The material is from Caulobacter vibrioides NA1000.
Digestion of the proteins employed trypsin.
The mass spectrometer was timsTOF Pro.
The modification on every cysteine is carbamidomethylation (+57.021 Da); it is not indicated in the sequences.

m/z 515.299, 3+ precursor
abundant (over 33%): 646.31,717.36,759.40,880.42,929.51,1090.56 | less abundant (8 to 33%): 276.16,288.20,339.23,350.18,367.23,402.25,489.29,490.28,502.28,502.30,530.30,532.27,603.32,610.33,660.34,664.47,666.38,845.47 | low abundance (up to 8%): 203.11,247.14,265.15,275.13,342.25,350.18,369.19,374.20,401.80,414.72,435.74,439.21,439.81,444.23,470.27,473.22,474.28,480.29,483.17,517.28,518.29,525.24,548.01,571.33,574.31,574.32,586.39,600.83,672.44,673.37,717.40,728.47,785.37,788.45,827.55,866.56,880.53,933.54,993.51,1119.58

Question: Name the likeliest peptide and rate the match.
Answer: {"IVLKPLYGGGGSGVAR": "99%"}

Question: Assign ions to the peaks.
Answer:
| m/z | ion |
|---|---|
| 402.25 | y4 |
| 603.32 | y7 |
| 660.34 | y8 |
| 717.36 | y9 |
| 880.42 | y10 |
| 993.51 | y11 |
| 1090.56 | y12 |
| 666.38 | y14++ |
| 664.47 | b6 |
| 827.55 | b7 |
| 350.18 | y9-H2O++ |
| 600.83 | y13-H2O++ |
| 866.56 | b8-H2O |
| 502.30 | internal KPLY |

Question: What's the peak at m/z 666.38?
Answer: m/z 666.38 is labelled y14++, which refers to the last 14 residues (LKPLYGGGGSGVAR), charge 2+.

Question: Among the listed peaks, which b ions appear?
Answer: b6 and b7.

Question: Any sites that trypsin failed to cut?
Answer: Count: 0.